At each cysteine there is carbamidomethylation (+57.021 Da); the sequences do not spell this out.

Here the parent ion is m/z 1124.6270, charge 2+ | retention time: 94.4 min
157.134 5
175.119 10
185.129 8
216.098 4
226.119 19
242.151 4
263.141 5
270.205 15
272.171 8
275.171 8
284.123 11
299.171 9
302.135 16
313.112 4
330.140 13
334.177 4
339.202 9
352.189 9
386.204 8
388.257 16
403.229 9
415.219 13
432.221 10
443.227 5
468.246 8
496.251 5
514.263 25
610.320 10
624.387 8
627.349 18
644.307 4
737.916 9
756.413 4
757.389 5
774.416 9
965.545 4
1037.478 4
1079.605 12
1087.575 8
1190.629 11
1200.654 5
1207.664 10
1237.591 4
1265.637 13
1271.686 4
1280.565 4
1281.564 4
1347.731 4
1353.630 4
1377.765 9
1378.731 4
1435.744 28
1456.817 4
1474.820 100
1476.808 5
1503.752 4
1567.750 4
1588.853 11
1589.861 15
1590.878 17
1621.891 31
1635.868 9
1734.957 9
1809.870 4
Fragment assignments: 157.134 a2, 185.129 b2, 216.098 internal SQ, 242.151 internal QI, 275.171 y3, 299.171 b3, 330.140 internal NSQ, 386.204 b4, 388.257 y4, 443.227 internal INSQ, 496.251 b5-18, 514.263 b5, 610.320 b6-17, 624.387 y6, 627.349 b6, 737.916 y15(2+), 757.389 b7-17, 774.416 b7, 1079.605 y11, 1190.629 y12-17, 1207.664 y12, 1377.765 y14, 1474.820 y15, 1621.891 y16
Peptide call: AINSQIFPGIQGGPLMHVIAGK - probable, 90%
Monoisotopic mass: 2247.2198 Da; Precursor mass error: +8.7 ppm; Cleavages seen: 12 of 21; From protein: Serine hydroxymethyltransferase (glyA, Q1D345); Taxon: Myxococcus xanthus

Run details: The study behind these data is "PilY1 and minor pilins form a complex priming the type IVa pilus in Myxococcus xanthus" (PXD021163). Species sampled: Myxococcus xanthus DK 1622. Experimental condition: strain: DK1622 derivative. Digestion was done with trypsin. The instrument in this experiment was Q Exactive.